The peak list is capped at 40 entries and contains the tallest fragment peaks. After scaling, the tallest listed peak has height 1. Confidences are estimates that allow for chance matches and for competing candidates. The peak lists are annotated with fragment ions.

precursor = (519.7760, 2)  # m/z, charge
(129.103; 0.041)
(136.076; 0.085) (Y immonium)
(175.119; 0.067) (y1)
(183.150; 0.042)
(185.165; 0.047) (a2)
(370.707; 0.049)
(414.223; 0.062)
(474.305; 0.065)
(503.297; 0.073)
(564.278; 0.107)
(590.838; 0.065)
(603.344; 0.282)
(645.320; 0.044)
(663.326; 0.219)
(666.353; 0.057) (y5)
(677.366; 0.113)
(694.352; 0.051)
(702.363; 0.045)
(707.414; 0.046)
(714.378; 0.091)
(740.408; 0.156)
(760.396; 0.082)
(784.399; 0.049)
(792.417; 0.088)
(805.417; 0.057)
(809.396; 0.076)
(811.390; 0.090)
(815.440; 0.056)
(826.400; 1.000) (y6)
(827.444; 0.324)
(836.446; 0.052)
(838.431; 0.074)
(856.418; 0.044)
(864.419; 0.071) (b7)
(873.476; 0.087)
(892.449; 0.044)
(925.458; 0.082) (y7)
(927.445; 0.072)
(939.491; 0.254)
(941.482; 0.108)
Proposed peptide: LVC(+57.02)QYLSR, 80%; VLYC(+57.02)NLTR, 10%
More than one sequence is compatible with the scan.
Measured neutral mass: 1037.537 Da

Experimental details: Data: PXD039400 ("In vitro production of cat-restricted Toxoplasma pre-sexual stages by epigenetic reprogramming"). The study's record names Homo sapiens and Toxoplasma gondii RH. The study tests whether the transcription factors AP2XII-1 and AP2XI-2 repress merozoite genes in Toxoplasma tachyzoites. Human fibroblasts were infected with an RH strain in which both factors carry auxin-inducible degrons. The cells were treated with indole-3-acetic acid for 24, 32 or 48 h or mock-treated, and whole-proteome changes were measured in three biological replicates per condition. Sample details: strain: RH AP2XII-1 mAID / AP2XI-2 mAID; material: infected human foreskin fibroblast cells; genotype: AP2XII-1 and AP2XI-2 conditional double knockdown (auxin-inducible degron); treatment: indole-3-acetic acid (AP2 depletion); time: 48 h; medium: DMEM with 10% fetal bovine serum. Proteins were subjected to digestion with trypsin. The instrument in this experiment was Q Exactive HF.